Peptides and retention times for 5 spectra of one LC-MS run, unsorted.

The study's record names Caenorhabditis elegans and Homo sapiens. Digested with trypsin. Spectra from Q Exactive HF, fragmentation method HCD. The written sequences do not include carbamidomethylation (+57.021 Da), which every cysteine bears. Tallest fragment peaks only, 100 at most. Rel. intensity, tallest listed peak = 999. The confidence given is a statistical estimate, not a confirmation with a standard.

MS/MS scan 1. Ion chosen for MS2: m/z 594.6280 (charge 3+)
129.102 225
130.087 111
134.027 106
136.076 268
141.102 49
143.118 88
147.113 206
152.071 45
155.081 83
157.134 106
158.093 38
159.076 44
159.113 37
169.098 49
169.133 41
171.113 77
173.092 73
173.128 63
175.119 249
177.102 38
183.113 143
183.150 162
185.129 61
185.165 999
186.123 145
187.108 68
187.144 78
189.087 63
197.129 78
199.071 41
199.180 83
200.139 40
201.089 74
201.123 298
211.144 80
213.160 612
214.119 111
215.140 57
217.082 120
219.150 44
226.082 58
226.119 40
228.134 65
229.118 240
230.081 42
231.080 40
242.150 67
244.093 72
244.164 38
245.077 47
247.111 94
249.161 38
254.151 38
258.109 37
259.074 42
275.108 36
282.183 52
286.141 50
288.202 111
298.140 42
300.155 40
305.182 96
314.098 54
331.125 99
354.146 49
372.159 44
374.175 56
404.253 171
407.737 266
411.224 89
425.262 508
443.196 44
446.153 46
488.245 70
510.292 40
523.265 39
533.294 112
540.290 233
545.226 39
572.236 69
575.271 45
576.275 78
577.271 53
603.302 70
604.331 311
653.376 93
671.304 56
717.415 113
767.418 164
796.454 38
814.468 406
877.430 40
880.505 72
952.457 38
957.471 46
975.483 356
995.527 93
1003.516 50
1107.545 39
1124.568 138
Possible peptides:
1) IDSENVEDINLN[Deamidated]HLR - almost certain, 99%
Peak labels: y1 (175.119); y2 (288.202); y3 (425.262); y4 (540.290); y5 (653.376); y6 (767.418); y7 (880.505); y8 (995.527); y9 (1124.568); b2 (229.118); y1-NH3 (158.093); y4-NH3 (523.265); y9-NH3 (1107.545); b3-H2O (298.140); a2 (201.123); int. SEN (331.125); int. DSEN (446.153)
Retention time: 94.0 min

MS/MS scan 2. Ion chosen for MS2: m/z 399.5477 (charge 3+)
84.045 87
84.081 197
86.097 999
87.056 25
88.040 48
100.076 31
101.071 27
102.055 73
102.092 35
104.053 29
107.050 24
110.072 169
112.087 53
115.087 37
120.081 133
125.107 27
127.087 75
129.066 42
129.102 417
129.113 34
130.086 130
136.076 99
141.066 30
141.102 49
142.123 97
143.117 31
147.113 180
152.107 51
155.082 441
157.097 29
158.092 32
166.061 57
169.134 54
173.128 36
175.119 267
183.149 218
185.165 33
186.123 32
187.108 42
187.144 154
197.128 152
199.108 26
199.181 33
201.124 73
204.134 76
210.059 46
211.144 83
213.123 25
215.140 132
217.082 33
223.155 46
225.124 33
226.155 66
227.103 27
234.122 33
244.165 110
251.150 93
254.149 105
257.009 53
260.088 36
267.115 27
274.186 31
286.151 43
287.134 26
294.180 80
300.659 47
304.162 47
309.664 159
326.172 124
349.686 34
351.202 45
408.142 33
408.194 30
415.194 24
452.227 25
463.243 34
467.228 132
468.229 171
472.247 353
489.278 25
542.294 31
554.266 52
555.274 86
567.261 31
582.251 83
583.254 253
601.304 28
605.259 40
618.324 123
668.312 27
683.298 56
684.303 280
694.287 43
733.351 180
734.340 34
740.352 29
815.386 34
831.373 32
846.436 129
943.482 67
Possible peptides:
1) PGVPLDEREGK - almost certain, 99%
Peak labels: y1 (147.113); y2 (204.134); y4 (489.278); y5 (618.324); y5^2+ (309.664); y6 (733.351); y7 (846.436); y8 (943.482); y8^2+ (472.247); b2 (155.082); b3 (254.149); b4 (351.202); y1-H2O (129.102); y1-NH3 (130.086); y2-H2O (186.123); y2-NH3 (187.108); y5-NH3 (601.304); y5-H2O^2+ (300.659); y8-H2O^2+ (463.243); a2 (127.087); a3 (226.155); int. PLD (326.172); int. ERE (415.194); imm E-H2O (84.045); imm K-NH3 (84.081); imm L/I (86.097); imm D (88.040); imm E (102.055); imm R-NH3 (112.087); imm R (129.113)
Retention time: 35.5 min

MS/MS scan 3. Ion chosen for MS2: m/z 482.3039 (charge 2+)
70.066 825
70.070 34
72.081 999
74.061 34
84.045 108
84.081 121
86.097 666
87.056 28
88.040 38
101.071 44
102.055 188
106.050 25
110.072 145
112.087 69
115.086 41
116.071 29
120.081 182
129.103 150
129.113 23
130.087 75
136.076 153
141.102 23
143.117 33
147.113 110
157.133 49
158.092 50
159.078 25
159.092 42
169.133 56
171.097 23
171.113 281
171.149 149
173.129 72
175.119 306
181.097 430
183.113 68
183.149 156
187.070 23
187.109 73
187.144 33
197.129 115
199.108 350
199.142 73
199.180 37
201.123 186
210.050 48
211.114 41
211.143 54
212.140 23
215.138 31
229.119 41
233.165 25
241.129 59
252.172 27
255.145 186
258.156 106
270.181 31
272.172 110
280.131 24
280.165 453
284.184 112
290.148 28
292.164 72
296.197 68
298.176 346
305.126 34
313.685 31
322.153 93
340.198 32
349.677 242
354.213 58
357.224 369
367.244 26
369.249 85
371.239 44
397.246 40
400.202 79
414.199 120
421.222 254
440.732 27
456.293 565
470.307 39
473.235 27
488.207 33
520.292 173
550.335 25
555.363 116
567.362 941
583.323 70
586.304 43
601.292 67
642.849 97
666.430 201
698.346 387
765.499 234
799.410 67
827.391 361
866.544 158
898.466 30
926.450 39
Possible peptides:
1) PTVVPVVPR - almost certain, 99%
Peak labels: y1 (175.119); y2 (272.172); y3 (371.239); y4 (470.307); y5 (567.362); y5^2+ (284.184); y6 (666.430); y7 (765.499); y8 (866.544); b2 (199.108); b3 (298.176); b4 (397.246); y1-NH3 (158.092); y2-NH3 (255.145); y3-NH3 (354.213); y5-NH3 (550.335); b2-H2O (181.097); b3-H2O (280.165); a2 (171.113); a3 (270.181); a4 (369.249); int. VP-CO (169.133); int. VV-CO (171.149); int. TV-CO (173.129); int. TV-H2O (183.113); int. VP (197.129); int. VV (199.142); int. TV (201.123); int. VVP (296.197); imm P (70.066); imm V (72.081); imm T (74.061); imm R-NH3 (112.087); imm R (129.113)
Retention time: 79.8 min

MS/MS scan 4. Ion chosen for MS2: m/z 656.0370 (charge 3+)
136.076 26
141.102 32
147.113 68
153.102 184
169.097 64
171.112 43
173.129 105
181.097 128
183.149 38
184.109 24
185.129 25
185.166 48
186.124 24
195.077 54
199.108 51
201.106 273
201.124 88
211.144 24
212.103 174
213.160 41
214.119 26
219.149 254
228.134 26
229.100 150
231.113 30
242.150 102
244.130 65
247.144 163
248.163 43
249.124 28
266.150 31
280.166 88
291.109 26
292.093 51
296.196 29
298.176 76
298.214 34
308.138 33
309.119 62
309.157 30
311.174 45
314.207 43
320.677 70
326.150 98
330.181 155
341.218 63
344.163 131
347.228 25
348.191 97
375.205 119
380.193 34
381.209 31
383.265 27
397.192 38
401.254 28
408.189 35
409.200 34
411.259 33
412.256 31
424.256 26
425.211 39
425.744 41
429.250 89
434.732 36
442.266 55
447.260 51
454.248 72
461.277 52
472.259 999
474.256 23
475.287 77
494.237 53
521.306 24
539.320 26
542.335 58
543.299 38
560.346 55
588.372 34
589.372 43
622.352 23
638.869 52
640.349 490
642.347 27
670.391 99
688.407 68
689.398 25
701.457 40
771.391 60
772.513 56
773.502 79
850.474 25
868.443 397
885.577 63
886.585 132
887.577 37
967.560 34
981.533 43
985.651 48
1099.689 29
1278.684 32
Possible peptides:
1) VFTVLQPTVIPMPAPPMK - almost certain, 99%
Peak labels: y1 (147.113); y3 (375.205); y4 (472.259); y5 (543.299); y6 (640.349); y6^2+ (320.677); y7 (771.391); y8 (868.443); y8^2+ (434.732); y9 (981.533); y12 (1278.684); b2 (247.144); b3 (348.191); b4 (447.260); b5 (560.346); b6 (688.407); y4-H2O (454.248); b3-H2O (330.181); b4-H2O (429.250); b5-H2O (542.335); b6-H2O (670.391); b9-H2O (967.560); a2 (219.149); int. PA-CO (141.102); int. PA (169.097); int. PT-CO (171.112); int. TV-CO (173.129); int. PT-H2O (181.097); int. IP-CO (183.149); int. VL-CO (185.166); int. PT (199.108); int. PM-CO (201.106); int. TV (201.124); int. IP (211.144); int. VL (213.160); int. PM (229.100); int. FT-H2O (231.113); int. LQ (242.150); int. FT (249.124); int. PAP (266.150); int. PTV-H2O (280.166); int. TVL-H2O (296.196); int. PTV (298.176); int. TVL (314.207); int. VLQ (341.218); int. PMPA (397.192); int. PTVI (411.259); int. TVLQ (442.266); int. FTVL (461.277)
Retention time: 142.8 min

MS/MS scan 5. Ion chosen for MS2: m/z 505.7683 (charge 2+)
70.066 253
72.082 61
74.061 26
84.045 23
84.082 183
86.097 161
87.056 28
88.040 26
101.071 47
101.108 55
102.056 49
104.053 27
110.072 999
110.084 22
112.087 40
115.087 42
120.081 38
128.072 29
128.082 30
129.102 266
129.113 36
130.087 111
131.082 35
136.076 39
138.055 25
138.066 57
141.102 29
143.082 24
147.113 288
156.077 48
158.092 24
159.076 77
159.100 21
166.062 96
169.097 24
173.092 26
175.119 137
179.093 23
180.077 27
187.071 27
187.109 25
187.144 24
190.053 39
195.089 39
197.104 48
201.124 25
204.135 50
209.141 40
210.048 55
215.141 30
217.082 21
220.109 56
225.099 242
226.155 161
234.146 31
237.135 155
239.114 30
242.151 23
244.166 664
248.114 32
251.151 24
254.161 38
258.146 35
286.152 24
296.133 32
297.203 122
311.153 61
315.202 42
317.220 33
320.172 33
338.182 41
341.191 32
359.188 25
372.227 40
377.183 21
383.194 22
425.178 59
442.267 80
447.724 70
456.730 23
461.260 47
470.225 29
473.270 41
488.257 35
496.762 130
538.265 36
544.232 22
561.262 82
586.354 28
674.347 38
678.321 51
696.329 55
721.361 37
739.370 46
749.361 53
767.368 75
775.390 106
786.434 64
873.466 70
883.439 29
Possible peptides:
1) HSAELTGAPK - almost certain, 99%
Peak labels: y1 (147.113); y2 (244.166); y3 (315.202); y4 (372.227); y5 (473.270); y5^2+ (237.135); y6 (586.354); y8 (786.434); y9 (873.466); b2 (225.099); b3 (296.133); b4 (425.178); b5 (538.265); b7 (696.329); b8 (767.368); y1-H2O (129.102); y1-NH3 (130.087); y2-H2O (226.155); b6-H2O^2+ (311.153); b7-H2O (678.321); b8-H2O (749.361); a2 (197.104); a8 (739.370); precursor-H2O^2+ (496.762); int. SA-CO (131.082); int. AP-CO (141.102); int. SA (159.076); int. AP (169.097); int. LT-CO (187.144); int. LT (215.141); imm P (70.066); imm T (74.061); imm E-H2O (84.045); imm K-NH3 (84.082); imm L/I (86.097); imm K (101.108); imm E (102.056); imm H (110.072)
Retention time: 17.4 min